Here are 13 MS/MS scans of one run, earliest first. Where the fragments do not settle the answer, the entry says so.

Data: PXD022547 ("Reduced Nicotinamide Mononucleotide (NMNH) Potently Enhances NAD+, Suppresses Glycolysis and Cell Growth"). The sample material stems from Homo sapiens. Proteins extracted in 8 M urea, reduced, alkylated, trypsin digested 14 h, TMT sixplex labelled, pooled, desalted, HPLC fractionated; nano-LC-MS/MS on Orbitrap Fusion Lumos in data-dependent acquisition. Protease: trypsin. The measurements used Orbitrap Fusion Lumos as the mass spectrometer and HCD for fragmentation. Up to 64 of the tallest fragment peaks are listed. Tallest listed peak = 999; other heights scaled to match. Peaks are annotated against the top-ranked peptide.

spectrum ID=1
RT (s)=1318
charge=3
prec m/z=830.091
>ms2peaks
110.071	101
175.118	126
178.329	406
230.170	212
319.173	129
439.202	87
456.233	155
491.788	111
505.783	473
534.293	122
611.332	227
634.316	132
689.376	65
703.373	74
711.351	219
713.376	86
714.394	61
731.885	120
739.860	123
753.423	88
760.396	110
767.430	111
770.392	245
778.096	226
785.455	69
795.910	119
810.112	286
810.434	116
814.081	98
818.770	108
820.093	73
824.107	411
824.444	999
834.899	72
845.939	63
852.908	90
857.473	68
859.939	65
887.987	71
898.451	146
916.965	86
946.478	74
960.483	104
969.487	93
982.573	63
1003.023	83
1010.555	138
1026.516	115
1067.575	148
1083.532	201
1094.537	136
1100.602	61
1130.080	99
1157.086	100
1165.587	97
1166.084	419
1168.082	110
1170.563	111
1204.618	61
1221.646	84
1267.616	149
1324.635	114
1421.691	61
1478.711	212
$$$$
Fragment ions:
| m/z | ion |
|---|---|
| 110.071 | H immonium |
| 175.118 | y1 |
| 230.170 | whole tag |
| 319.173 | y3 |
| 439.202 | y4-17 |
| 456.233 | y4 |
| 505.783 | b9^2 |
| 534.293 | b10^2 |
| 611.332 | b12^2 |
| 634.316 | y14^2 |
| 703.373 | b14^2 |
| 711.351 | y16^2 |
| 713.376 | y7 |
| 731.885 | b15^2 |
| 739.860 | y17^2 |
| 760.396 | b16^2 |
| 767.430 | b7-17 |
| 770.392 | y8 |
| 795.910 | b17^2 |
| 852.908 | y19^2 |
| 859.939 | b18^2 |
| 898.451 | y9 |
| 916.965 | b20^2 |
| 960.483 | b21^2 |
| 969.487 | y10 |
| 1010.555 | b9 |
| 1026.516 | y11 |
| 1067.575 | b10 |
| 1083.532 | y12 |
| 1094.537 | y25^2 |
| 1170.563 | y13 |
| 1221.646 | b12 |
| 1267.616 | y14 |
| 1324.635 | y15 |
| 1421.691 | y16 |
| 1478.711 | y17 |
Best match: [TMT6plex]-AGAGR[Methyl]GAPEGPGPSGGAQGGSIHSGR
How sure: 0.75
Other contenders: another sequence or form - 0.25

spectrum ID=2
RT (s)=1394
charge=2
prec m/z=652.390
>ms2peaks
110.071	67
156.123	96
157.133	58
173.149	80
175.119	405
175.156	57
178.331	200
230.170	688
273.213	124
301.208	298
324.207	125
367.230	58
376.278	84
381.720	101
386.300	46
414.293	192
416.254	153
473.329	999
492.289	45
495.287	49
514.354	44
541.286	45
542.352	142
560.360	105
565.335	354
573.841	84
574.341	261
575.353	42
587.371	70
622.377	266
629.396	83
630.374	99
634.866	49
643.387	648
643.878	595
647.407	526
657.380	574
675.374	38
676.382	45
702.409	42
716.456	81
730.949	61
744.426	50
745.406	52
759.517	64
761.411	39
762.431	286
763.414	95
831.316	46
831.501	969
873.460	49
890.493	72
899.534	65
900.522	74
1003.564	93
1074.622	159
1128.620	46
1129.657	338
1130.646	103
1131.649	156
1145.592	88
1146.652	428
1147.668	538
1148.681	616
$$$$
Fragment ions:
| m/z | ion |
|---|---|
| 175.119 | y1 |
| 230.170 | whole tag |
| 273.213 | a1 |
| 301.208 | b1 |
| 381.720 | y4^2 |
| 386.300 | a2 |
| 414.293 | b2 |
| 514.354 | a3 |
| 542.352 | b3 |
| 565.335 | b6^2 |
| 629.396 | y3-18 |
| 630.374 | y3-17 |
| 643.387 | parent-18^2 |
| 643.878 | parent-17^2 |
| 647.407 | y3 |
| 657.380 | b4 |
| 744.426 | y4-18 |
| 745.406 | y4-17 |
| 762.431 | y4 |
| 873.460 | y5-17 |
| 890.493 | y5 |
| 1003.564 | y6 |
| 1129.657 | b6 |
Best match: [TMT6plex]-AIQN[Deamidated]K[TMT6plex]DR
How sure: 0.98
Other contenders: none

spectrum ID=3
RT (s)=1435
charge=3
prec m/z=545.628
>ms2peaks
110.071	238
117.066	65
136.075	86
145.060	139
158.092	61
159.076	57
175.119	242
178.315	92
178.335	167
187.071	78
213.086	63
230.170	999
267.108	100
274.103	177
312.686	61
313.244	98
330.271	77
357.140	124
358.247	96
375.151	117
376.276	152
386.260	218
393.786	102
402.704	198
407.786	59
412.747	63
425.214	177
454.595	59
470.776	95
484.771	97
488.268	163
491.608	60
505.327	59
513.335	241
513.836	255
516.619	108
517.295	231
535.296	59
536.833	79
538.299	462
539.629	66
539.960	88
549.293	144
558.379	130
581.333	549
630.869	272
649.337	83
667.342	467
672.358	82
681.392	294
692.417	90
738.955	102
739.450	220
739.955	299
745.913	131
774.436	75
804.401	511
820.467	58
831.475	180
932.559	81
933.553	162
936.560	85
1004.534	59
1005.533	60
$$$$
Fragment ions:
| m/z | ion |
|---|---|
| 110.071 | H immonium |
| 117.066 | a2 |
| 136.075 | Y immonium |
| 145.060 | b2 |
| 158.092 | y1-17 |
| 159.076 | int GE-28 |
| 175.119 | y1 |
| 187.071 | int GE |
| 230.170 | whole tag |
| 267.108 | int HE |
| 274.103 | b3 |
| 357.140 | b4-18 |
| 375.151 | b4 |
| 402.704 | y6^2 |
| 425.214 | y3 |
| 454.595 | y9^3 |
| 484.771 | b7^2 |
| 516.619 | y11^3 |
| 538.299 | y4 |
| 539.629 | parent-18^3 |
| 539.960 | parent-18^3 13C |
| 549.293 | b8^2 |
| 558.379 | int TVK[TMT6plex] |
| 581.333 | y7^2 |
| 630.869 | y8^2 |
| 649.337 | y5-18 |
| 667.342 | y5 |
| 681.392 | y9^2 |
| 745.913 | y10^2 |
| 804.401 | y6 |
| 831.475 | b6 |
Best match: SGETVK[TMT6plex]HEISYR
How sure: 0.99
Other contenders: none

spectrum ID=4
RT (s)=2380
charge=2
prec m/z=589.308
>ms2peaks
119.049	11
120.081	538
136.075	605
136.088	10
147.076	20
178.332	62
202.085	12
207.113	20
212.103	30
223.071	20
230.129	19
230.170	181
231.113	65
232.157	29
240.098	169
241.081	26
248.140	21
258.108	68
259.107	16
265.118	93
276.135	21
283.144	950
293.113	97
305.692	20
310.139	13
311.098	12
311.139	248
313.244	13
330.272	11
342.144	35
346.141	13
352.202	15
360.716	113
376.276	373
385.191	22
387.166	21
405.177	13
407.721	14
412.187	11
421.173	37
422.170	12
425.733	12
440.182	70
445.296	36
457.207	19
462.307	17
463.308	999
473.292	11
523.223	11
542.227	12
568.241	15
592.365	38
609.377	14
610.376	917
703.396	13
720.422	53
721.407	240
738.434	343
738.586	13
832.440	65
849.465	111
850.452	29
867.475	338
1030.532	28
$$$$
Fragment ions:
| m/z | ion |
|---|---|
| 120.081 | F immonium |
| 136.075 | Y immonium |
| 230.170 | whole tag |
| 240.098 | int EQ-18 |
| 248.140 | int QF-28 |
| 258.108 | int EQ |
| 265.118 | int YE-28 |
| 276.135 | int QF |
| 283.144 | a2 |
| 293.113 | int YE |
| 311.139 | b2 |
| 360.716 | y4-18^2 |
| 376.276 | y1 |
| 387.166 | int EQF-18 |
| 405.177 | int EQF |
| 412.187 | a3 |
| 421.173 | int YEQ |
| 422.170 | b3-18 |
| 425.733 | y5-17^2 |
| 440.182 | b3 |
| 445.296 | y2-18 |
| 463.308 | y2 |
| 568.241 | b4 |
| 592.365 | y3-18 |
| 610.376 | y3 |
| 720.422 | y4-18 |
| 721.407 | y4-17 |
| 738.434 | y4 |
| 849.465 | y5-18 |
| 850.452 | y5-17 |
| 867.475 | y5 |
| 1030.532 | y6 |
Best match: FYEQFSK[TMT6plex]
How sure: 0.99
Other contenders: none

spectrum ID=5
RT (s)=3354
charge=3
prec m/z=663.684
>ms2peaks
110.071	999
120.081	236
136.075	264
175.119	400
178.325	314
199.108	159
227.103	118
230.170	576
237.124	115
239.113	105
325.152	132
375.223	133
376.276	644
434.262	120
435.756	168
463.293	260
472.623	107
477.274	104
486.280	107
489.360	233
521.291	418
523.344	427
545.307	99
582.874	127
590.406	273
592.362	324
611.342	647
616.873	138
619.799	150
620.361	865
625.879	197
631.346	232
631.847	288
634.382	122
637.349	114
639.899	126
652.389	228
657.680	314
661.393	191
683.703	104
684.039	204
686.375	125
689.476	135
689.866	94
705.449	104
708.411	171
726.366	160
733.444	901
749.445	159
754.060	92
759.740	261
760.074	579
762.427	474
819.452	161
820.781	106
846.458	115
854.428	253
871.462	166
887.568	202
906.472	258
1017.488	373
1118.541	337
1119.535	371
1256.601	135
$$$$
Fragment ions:
| m/z | ion |
|---|---|
| 110.071 | H immonium |
| 120.081 | F immonium |
| 136.075 | Y immonium |
| 175.119 | y1 |
| 230.170 | whole tag |
| 239.113 | int HT |
| 434.262 | b2 |
| 435.756 | b6^2 |
| 477.274 | b7-18^2 |
| 486.280 | b7^2 |
| 521.291 | b3 |
| 592.362 | a4 |
| 611.342 | y4 |
| 620.361 | b4 |
| 631.847 | b9^2 |
| 657.680 | parent-17^3 |
| 705.449 | a5 |
| 726.366 | y5 |
| 733.444 | b5 |
| 854.428 | y6 |
| 1017.488 | y7 |
| 1118.541 | y8 |
| 1119.535 | y8 13C |
Best match: [TMT6plex]-GFSVLHTYQDHLWR selected as M+1
How sure: 0.99
Other contenders: none

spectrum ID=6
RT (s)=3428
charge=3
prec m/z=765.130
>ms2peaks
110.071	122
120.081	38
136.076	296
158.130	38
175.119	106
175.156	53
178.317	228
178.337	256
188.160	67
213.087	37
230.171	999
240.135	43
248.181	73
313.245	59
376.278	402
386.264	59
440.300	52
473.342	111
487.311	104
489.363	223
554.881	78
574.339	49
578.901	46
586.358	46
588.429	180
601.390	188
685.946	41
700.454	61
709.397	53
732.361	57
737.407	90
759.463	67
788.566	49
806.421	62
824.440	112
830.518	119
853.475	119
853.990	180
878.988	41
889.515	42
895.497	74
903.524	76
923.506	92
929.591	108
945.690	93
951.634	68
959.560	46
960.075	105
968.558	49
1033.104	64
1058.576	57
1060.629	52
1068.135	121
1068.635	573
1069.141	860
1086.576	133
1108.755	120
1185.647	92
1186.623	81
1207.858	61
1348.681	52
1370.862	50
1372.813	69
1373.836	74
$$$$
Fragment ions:
| m/z | ion |
|---|---|
| 136.076 | Y immonium |
| 230.171 | whole tag |
| 376.278 | y1 |
| 473.342 | y4^2 |
| 487.311 | b2 |
| 489.363 | y2 |
| 554.881 | y5^2 |
| 574.339 | b3 |
| 588.429 | y3 |
| 685.946 | y7^2 |
| 737.407 | b4 |
| 759.463 | parent-17^3 |
| 806.421 | b5-18 |
| 824.440 | b5 |
| 853.475 | b10^2 |
| 923.506 | b6 |
| 945.690 | y4 |
| 959.560 | b12^2 |
| 968.558 | y12^2 |
| 1058.576 | a7 |
| 1086.576 | b7 |
| 1108.755 | y5 |
| 1185.647 | b8 |
Best match: K[TMT6plex]ESYSVYVYK[TMT6plex]VLK[TMT6plex]
How sure: 0.90
Other contenders: [TMT6plex]-KESYSVYVYK[TMT6plex]VLK[TMT6plex] - 0.05
Same sequence; the site is what is uncertain.

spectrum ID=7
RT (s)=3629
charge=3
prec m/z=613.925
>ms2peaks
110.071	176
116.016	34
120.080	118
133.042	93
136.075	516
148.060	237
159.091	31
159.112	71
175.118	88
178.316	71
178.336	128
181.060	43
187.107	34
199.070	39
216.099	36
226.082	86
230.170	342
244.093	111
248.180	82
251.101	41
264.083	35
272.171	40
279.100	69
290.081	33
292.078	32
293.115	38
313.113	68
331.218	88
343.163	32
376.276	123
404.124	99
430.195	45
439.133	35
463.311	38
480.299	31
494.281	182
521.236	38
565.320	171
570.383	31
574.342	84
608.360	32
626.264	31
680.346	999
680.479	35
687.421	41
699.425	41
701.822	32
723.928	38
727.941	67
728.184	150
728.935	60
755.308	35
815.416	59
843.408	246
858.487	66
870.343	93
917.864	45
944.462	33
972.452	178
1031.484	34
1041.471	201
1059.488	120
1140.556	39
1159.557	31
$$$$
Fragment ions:
| m/z | ion |
|---|---|
| 133.042 | C(cam) immonium |
| 136.075 | Y immonium |
| 148.060 | y1 |
| 159.112 | int SV-28 |
| 187.107 | int SV |
| 216.099 | int NE-28 |
| 226.082 | int NE-18 |
| 230.170 | whole tag |
| 244.093 | int NE |
| 264.083 | int C[Carbamidomethyl]M-28 |
| 279.100 | y2 |
| 290.081 | int EC[Carbamidomethyl] |
| 292.078 | int C[Carbamidomethyl]M |
| 293.115 | int YE |
| 331.218 | b1 |
| 343.163 | int VNE |
| 404.124 | int NEC[Carbamidomethyl] |
| 430.195 | int ESVN |
| 439.133 | y3 |
| 494.281 | b2 |
| 565.320 | b3 |
| 680.346 | b4 |
| 815.416 | a5 |
| 843.408 | b5 |
| 944.462 | a6 |
| 972.452 | b6 |
| 1031.484 | a7 |
| 1041.471 | b7-18 |
| 1059.488 | b7 |
Best match: [TMT6plex]-TYADYESVNEC[Carbamidomethyl]ME
How sure: 0.99
Other contenders: none

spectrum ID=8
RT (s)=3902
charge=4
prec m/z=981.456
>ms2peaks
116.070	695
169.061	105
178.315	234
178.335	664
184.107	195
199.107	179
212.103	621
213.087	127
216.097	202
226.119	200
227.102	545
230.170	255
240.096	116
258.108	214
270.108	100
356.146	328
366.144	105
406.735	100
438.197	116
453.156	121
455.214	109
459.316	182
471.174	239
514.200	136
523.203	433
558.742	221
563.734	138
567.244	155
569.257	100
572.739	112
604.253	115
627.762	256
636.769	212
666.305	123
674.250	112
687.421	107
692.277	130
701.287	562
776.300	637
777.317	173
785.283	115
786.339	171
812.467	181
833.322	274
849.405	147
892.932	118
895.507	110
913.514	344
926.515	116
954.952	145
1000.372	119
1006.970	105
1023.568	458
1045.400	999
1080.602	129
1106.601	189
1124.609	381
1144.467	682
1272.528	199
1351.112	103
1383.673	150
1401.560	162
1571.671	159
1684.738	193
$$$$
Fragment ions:
| m/z | ion |
|---|---|
| 116.070 | y1 |
| 184.107 | int PN-28 |
| 199.107 | int TP |
| 212.103 | int PN |
| 213.087 | int PD |
| 216.097 | int QS |
| 226.119 | y2-18 |
| 227.102 | y2-17 |
| 230.170 | whole tag |
| 240.096 | int QE-18 |
| 258.108 | int QE |
| 270.108 | int DGP |
| 356.146 | int PEE |
| 438.197 | int PNPE |
| 455.214 | int PEEV |
| 471.174 | int PEED |
| 514.200 | b10-18^2 |
| 523.203 | b10^2 |
| 563.734 | b11-18^2 |
| 567.244 | int PNPEE |
| 569.257 | int PDVQE |
| 572.739 | b11^2 |
| 604.253 | b5 |
| 627.762 | b12-18^2 |
| 636.769 | b12^2 |
| 666.305 | int PNPEEV |
| 687.421 | int EVK[TMT6plex]T |
| 692.277 | b13-18^2 |
| 701.287 | b13^2 |
| 776.300 | b7 |
| 786.339 | b15^2 |
| 812.467 | int PEEVK[TMT6plex] |
| 833.322 | b8 |
| 892.932 | y14-17^2 |
| 913.514 | int PEEVK[TMT6plex]T |
| 1000.372 | y9-18 |
| 1045.400 | b10 |
| 1144.467 | b11 |
| 1272.528 | b12 |
| 1401.560 | b13 |
| 1571.671 | b15 |
| 1684.738 | b16 |
Best match: TGC[Carbamidomethyl]ERGDGPDVQELGLPNPEEVK[TMT6plex]TPEEDEGQSQP
How sure: 0.90
Other contenders: none

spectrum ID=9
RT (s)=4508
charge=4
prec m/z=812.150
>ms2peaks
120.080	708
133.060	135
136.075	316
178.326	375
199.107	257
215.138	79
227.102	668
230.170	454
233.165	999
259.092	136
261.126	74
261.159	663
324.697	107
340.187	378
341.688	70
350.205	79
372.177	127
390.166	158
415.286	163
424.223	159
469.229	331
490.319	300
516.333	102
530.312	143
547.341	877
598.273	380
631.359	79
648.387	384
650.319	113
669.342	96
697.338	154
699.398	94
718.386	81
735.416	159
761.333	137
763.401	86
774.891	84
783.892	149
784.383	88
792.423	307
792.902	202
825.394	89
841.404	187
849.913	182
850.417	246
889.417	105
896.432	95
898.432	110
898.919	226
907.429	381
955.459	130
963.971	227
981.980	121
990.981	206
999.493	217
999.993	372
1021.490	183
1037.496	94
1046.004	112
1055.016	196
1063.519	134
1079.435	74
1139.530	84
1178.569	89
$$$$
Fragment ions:
| m/z | ion |
|---|---|
| 120.080 | F immonium |
| 133.060 | y1 |
| 136.075 | Y immonium |
| 199.107 | int PE-28 |
| 227.102 | int PE |
| 230.170 | whole tag |
| 233.165 | a2 |
| 259.092 | int EE |
| 261.159 | b2 |
| 324.697 | y4^2 |
| 340.187 | int PEI |
| 372.177 | int EIE |
| 390.166 | int YPE |
| 415.286 | int GK[TMT6plex] |
| 424.223 | b3 |
| 469.229 | int PEIE |
| 490.319 | y2 |
| 516.333 | int TGK[TMT6plex] |
| 530.312 | y3-17 |
| 547.341 | y3 |
| 598.273 | int PEIEE |
| 631.359 | y4-17 |
| 648.387 | y4 |
| 650.319 | b5 |
| 697.338 | int PEIEEV |
| 718.386 | y5-17 |
| 735.416 | y5 |
| 763.401 | b6 |
| 783.892 | y14-17^2 |
| 841.404 | y15-17^2 |
| 849.913 | y15^2 |
| 850.417 | y15^2 13C |
| 898.432 | y16-18^2 |
| 898.919 | y16-17^2 |
| 907.429 | y16^2 |
| 955.459 | y17-17^2 |
| 963.971 | y17^2 |
| 990.981 | y18-17^2 |
| 999.493 | y18^2 |
| 999.993 | y18^2 13C |
| 1021.490 | b8 |
| 1063.519 | y19^2 |
Best match: IFYPEIEEVQALDDTERGSGGFGSTGK[TMT6plex]N
How sure: 0.99
Other contenders: none

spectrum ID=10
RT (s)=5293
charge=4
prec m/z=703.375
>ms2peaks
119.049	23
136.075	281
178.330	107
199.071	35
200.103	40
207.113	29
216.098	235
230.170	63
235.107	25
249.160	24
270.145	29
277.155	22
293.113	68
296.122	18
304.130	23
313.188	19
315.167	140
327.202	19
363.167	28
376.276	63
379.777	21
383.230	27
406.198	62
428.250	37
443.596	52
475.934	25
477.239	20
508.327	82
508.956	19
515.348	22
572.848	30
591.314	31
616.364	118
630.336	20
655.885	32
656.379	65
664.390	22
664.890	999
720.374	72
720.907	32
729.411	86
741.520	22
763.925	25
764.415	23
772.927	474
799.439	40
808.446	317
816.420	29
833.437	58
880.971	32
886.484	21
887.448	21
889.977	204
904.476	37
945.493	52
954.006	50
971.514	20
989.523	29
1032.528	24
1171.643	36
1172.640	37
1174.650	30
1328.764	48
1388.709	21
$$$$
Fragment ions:
| m/z | ion |
|---|---|
| 136.075 | Y immonium |
| 199.071 | b2-17 |
| 200.103 | int AQ |
| 207.113 | int YA-28 |
| 216.098 | b2 |
| 230.170 | whole tag |
| 235.107 | int YA |
| 249.160 | int LY-28 |
| 277.155 | int LY |
| 293.113 | int YE |
| 313.188 | int LAQ |
| 315.167 | b3 |
| 327.202 | int NVL |
| 363.167 | int AQY |
| 376.276 | y1 |
| 379.777 | y4^2 |
| 406.198 | int LYE |
| 428.250 | b4 |
| 443.596 | y9^3 |
| 508.327 | y6^2 |
| 515.348 | y2-17 |
| 572.848 | y7^2 |
| 591.314 | b5 |
| 616.364 | y8^2 |
| 655.885 | y9-18^2 |
| 656.379 | y9-17^2 |
| 664.890 | y9^2 |
| 729.411 | y10^2 |
| 741.520 | y4-17 |
| 763.925 | y11-18^2 |
| 764.415 | y11-17^2 |
| 772.927 | y11^2 |
| 799.439 | y12-18^2 |
| 808.446 | y12^2 |
| 816.420 | b7-17 |
| 833.437 | b7 |
| 880.971 | y13-18^2 |
| 887.448 | b8-17 |
| 889.977 | y13^2 |
| 904.476 | b8 |
| 945.493 | y14-17^2 |
| 954.006 | y14^2 |
| 989.523 | y15^2 |
| 1032.528 | b9 |
| 1328.764 | y9 |
Best match: TNVLYELAQYASEPSEQELLRK[TMT6plex]
How sure: 0.99
Other contenders: none

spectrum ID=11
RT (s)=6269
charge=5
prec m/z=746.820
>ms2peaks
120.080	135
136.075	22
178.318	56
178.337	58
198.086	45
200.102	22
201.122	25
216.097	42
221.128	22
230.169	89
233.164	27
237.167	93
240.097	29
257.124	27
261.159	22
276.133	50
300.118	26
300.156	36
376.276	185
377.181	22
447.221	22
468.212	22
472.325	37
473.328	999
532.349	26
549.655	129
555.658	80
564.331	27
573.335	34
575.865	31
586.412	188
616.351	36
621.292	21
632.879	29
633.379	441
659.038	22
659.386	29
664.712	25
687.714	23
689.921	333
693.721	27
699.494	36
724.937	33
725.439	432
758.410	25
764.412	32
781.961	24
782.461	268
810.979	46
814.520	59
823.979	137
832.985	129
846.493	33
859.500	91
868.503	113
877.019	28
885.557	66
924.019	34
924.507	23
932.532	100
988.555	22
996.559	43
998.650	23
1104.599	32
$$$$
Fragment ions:
| m/z | ion |
|---|---|
| 120.080 | F immonium |
| 136.075 | Y immonium |
| 198.086 | int NT-18 |
| 200.102 | int AQ |
| 216.097 | int NT |
| 230.169 | whole tag |
| 233.164 | int FL-28 |
| 237.167 | y2^2 |
| 257.124 | int QQ |
| 261.159 | int FL |
| 276.133 | int FQ |
| 300.156 | int DLA |
| 376.276 | y1 |
| 377.181 | int TFQ |
| 447.221 | int FLAD |
| 473.328 | y2 |
| 532.349 | b5^2 |
| 575.865 | b6^2 |
| 586.412 | y3 |
| 633.379 | b7^2 |
| 689.921 | b8^2 |
| 699.494 | y4 |
| 725.439 | b9^2 |
| 782.461 | b10^2 |
| 814.520 | y5 |
| 823.979 | b11-18^2 |
| 832.985 | b11^2 |
| 859.500 | b12-18^2 |
| 868.503 | b12^2 |
| 885.557 | y6 |
| 924.019 | b13-17^2 |
| 924.507 | y14-18^2 |
| 932.532 | b13^2 |
| 996.559 | b14^2 |
| 998.650 | y7 |
| 1104.599 | b16^2 |
Best match: [TMT6plex]-K[TMT6plex]VLTYSDLANTAQQSETFQFLADILPK[TMT6plex] selected as M+1
How sure: 0.99
Other contenders: none

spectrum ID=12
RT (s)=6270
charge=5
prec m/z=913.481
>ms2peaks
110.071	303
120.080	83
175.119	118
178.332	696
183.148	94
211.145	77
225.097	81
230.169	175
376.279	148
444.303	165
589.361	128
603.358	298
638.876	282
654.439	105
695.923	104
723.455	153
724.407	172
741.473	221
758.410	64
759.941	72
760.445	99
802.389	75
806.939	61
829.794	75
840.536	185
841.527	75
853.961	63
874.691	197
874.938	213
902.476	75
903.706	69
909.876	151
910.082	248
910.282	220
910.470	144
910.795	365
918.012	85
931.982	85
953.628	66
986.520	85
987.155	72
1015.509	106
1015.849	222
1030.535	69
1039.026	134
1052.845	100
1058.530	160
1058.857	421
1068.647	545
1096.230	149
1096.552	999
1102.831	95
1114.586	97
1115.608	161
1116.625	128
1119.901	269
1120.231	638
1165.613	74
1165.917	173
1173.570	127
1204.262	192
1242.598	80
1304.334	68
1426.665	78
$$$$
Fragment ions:
| m/z | ion |
|---|---|
| 110.071 | H immonium |
| 120.080 | F immonium |
| 175.119 | y1 |
| 183.148 | int PI-28 |
| 211.145 | int PI |
| 230.169 | whole tag |
| 444.303 | b2 |
| 603.358 | b9^2 |
| 638.876 | b10^2 |
| 654.439 | b4 |
| 723.455 | b5-18 |
| 724.407 | y6 |
| 741.473 | b5 |
| 759.941 | b12^2 |
| 760.445 | b12^2 13C |
| 840.536 | b6 |
| 902.476 | y13^2 |
| 909.876 | parent-17^5 |
| 910.082 | parent-17^5 13C |
| 910.282 | parent-17^5 13C2 |
| 910.470 | y21^3 |
| 953.628 | b7 |
| 1015.509 | y24^3 |
| 1015.849 | y24^3 13C |
| 1039.026 | y15^2 |
| 1058.530 | y25^3 |
| 1058.857 | y25^3 13C |
| 1068.647 | b8 |
| 1096.230 | y26^3 |
| 1096.552 | y16^2 |
| 1119.901 | y27^3 |
| 1120.231 | y27^3 13C |
| 1173.570 | y18^2 |
| 1242.598 | y19-18^2 |
Best match: [TMT6plex]-LTPISVLDHALESLDNLRPGDC[Carbamidomethyl]IVC[Carbamidomethyl]FSK[TMT6plex]NDIYSVSR selected as M+1
How sure: 0.90
Other contenders: none

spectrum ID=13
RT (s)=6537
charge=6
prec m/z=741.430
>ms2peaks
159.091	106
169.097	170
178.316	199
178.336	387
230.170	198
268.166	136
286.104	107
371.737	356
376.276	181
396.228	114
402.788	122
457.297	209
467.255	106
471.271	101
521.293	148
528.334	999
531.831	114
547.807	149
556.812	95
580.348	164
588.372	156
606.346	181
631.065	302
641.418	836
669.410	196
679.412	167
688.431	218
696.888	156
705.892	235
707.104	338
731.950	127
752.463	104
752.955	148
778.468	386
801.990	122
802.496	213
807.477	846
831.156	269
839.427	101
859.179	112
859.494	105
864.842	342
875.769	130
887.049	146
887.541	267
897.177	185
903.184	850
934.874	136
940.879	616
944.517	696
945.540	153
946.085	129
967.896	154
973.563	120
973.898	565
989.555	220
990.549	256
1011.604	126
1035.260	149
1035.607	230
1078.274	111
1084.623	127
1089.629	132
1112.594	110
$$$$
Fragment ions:
| m/z | ion |
|---|---|
| 169.097 | int PA |
| 230.170 | whole tag |
| 268.166 | int PAV |
| 376.276 | y1 |
| 402.788 | y3^2 |
| 457.297 | b3 |
| 528.334 | b4 |
| 531.831 | y5^2 |
| 580.348 | int PAVQAI |
| 588.372 | y6^2 |
| 631.065 | y11^3 |
| 641.418 | b5 |
| 669.410 | y12^3 |
| 688.431 | y8^2 |
| 707.104 | y13^3 |
| 731.950 | y9^2 |
| 778.468 | y15^3 |
| 807.477 | y16^3 |
| 831.156 | y17^3 |
| 864.842 | y18^3 |
| 903.184 | y19^3 |
| 940.879 | y20^3 |
| 944.517 | b8 |
| 973.898 | y21^3 |
| 1011.604 | y22^3 |
Best match: [TMT6plex]-GVAALTSDPAVQAIVLDTASDVLDK[TMT6plex]ASSLIEEAK[TMT6plex]K[TMT6plex] selected as M+1
How sure: 0.99
Other contenders: none